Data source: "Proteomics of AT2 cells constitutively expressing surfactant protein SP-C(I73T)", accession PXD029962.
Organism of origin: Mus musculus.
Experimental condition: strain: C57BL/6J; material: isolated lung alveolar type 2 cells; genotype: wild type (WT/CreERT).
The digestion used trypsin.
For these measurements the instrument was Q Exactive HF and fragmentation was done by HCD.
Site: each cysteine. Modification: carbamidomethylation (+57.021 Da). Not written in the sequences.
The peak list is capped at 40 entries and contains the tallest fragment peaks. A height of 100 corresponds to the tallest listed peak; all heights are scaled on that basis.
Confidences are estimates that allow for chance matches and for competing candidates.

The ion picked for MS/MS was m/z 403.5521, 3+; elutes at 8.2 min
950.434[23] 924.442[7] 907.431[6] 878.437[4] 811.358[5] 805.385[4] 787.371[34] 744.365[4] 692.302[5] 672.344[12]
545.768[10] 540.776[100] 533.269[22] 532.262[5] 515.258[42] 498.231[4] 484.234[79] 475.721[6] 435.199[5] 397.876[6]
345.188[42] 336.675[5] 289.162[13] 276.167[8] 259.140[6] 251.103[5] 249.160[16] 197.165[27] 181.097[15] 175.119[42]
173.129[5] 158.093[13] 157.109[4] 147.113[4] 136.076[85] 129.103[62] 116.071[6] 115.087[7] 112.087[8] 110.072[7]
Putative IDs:
1. KIYDREQTR (99%)
Elemental formula: C51H85N17O17
Calculated monoisotopic mass: 1207.6309 Da
Matched intensity: 72%
Bond coverage: 6 of 8
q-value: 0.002
Neutral mass: 1207.634 Da
Order taken from the database: Y3-D4, E6-Q7
Peak annotations: {"175.12": "y1", "276.17": "y2", "533.27": "y4", "345.19": "y5(2+)", "484.23": "y7(2+)", "540.78": "y8(2+)", "157.11": "y1-H2O", "158.09": "y1-NH3", "259.14": "y2-NH3", "515.26": "y4-H2O", "672.34": "y5-NH3", "336.68": "y5-NH3(2+)", "787.37": "y6-NH3", "950.43": "y7-NH3", "475.72": "y7-NH3(2+)", "532.26": "y8-NH3(2+)", "397.88": "prec-NH3(3+)", "435.20": "internal YDR", "112.09": "imm R-NH3", "136.08": "imm Y"}